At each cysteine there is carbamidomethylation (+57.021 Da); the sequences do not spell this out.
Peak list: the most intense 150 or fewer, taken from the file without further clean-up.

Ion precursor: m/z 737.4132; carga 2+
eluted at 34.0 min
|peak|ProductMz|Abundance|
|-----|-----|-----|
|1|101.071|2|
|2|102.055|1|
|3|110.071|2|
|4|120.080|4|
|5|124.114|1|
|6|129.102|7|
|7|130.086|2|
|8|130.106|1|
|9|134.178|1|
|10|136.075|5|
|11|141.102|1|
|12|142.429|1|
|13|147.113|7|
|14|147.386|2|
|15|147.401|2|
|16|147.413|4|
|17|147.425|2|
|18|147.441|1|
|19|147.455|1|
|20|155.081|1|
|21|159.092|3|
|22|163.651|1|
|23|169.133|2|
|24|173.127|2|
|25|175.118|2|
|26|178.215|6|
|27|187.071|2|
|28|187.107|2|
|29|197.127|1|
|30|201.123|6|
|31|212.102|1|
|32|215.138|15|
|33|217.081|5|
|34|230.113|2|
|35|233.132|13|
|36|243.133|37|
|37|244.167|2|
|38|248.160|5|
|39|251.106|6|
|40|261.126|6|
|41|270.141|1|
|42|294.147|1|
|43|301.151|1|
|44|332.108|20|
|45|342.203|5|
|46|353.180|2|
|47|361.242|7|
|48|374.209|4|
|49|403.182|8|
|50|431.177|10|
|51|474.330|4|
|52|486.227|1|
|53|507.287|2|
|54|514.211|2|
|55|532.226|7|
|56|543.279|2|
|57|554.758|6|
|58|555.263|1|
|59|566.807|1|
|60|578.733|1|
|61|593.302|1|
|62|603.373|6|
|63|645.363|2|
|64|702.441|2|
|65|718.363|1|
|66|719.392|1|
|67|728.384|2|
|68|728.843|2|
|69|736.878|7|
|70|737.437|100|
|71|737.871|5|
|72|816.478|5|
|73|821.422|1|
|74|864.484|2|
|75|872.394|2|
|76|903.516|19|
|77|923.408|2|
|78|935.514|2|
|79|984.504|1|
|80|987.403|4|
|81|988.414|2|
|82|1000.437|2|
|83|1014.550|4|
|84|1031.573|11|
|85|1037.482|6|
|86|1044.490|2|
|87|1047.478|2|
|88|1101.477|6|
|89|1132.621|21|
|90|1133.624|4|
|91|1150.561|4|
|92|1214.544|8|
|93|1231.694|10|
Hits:
* LEVTQSNVEIITK 99%
Formula: C64H112N16O23
Precursor mass error: +2.2 ppm
Matched intensity: 38%
Cleavages seen: 11 of 12
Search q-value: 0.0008
Residues whose order the peaks leave open: L1-E2
Fragment ions: 101.071: Q immonium, 102.055: E immonium, 129.102: y1-H2O, 130.086: y1-NH3, 130.106: y1-H2O 13C, 147.113: y1, 173.127: VT-CO internal, 201.123: VT internal, 212.102: TQ-H2O internal, 215.138: a2, 230.113: TQ internal, 243.133: b2, 248.160: y2, 301.151: SNV internal, 342.203: b3, 361.242: y3, 474.330: y4, 507.287: y9-H2O²⁺, 566.807: y10²⁺, 603.373: y5, 702.441: y6, 816.478: y7, 903.516: y8, 1014.550: y9-NH3, 1031.573: y9, 1132.621: y10, 1133.624: y10 13C, 1231.694: y11

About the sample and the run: Sample conditions: run type: standard; material: synthetic tryptic peptide pool. Acquisition details: instrument Orbitrap Fusion ETD, fragmentation HCD. Material: synthetic peptides.